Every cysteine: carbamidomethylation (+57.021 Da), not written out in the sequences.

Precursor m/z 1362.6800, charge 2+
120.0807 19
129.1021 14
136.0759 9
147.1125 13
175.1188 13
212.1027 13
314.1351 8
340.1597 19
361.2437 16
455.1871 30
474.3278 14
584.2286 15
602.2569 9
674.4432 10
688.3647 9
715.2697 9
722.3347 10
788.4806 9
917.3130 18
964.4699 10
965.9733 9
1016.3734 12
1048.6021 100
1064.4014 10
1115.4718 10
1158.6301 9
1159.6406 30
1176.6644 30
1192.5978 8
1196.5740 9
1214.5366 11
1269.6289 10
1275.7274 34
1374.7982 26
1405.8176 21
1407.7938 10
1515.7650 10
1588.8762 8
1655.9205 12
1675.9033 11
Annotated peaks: y1+ +K (147.1125), y3+ +TL (361.2437), y4+ +L (474.3278), y6+ +SL (674.4432), y7+ +N (788.4806), y9+ +PY (1048.6021), y10+ +Q (1176.6644), y11+ +V (1275.7274), y12+ +V (1374.7982), y1-H2O+ (129.1021), y10-NH3+ (1159.6406), int. PN (212.1027), int. PNQ (340.1597), int. PNQD (455.1871), int. PNQDE (584.2286), int. PYNSLL (688.3647), int. PNQDEM (715.2697), immonium F (120.0807), immonium Y (136.0759)
Putative peptide: SVFPNQDEMSDVVVQPYNSLLTLK with an M+1 precursor (85%)
Elemental formula: C121H191N29O40S | Calculated mass: 2722.3524 Da | Protein: Tubulin gamma-1 chain (TUBG1, P23258) | Residues: 170-193 | Protein's organism: Homo sapiens | Measured neutral mass: 2723.345 Da (M+1 peak)

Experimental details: The sample was taken from Homo sapiens. Conditions of this sample: run type: fraction series; strain: HEK293; material: cells; dose: 250 µg peptide; fraction: 02. Tandem mass spectra were obtained by HCD.